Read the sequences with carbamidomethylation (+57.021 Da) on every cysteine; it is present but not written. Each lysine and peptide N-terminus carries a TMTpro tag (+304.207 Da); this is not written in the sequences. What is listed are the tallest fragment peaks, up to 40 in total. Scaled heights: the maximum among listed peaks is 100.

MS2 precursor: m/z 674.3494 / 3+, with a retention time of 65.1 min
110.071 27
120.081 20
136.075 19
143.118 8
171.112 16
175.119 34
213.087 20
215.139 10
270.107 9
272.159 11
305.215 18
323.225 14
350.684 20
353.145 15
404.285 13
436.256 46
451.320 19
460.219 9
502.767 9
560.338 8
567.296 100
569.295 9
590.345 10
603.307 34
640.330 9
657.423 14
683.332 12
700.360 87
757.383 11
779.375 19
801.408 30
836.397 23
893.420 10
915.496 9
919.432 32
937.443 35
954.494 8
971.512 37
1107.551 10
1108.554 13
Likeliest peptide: MMPDGTLGLTPPTTER (prob. 99%)
PTMs: only the fixed ones; Calculated monoisotopic mass: 2020.0294 Da; Bonds covered: 11 of 15; Source protein: Non-POU domain-containing octamer-binding protein (NONO, Q15233); Residues: 419-434; Organism: Homo sapiens; Neutral mass: 2020.026 Da; Peptide ends: one end was not made by the enzyme; Stretches of unproven order: P3-D4, P12-E15
Peak annotations:
| m/z | ion |
|---|---|
| 175.119 | y1 |
| 603.307 | y5 |
| 700.360 | y6 |
| 350.684 | y6 2+ |
| 801.408 | y7 |
| 971.512 | y9 |
| 436.256 | b1 |
| 567.296 | b2 |
| 779.375 | b4 |
| 836.397 | b5 |
| 937.443 | b6 |
| 1107.551 | b8 |
| 683.332 | y6-NH3 |
| 954.494 | y9-NH3 |
| 919.432 | b6-H2O |
| 143.118 | int LG-CO |
| 171.112 | int LG |
| 213.087 | int PD |
| 215.139 | int TL |
| 270.107 | int PDG |
| 272.159 | int GTL |
| 305.215 | cleaved tag |
| 1108.554 | b8 M+1 |

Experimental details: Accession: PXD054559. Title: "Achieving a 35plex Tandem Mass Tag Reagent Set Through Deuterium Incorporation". Sample: Homo sapiens. Conditions of this sample: material: cells. Digest: trypsin. How were the ions fragmented? By HCD.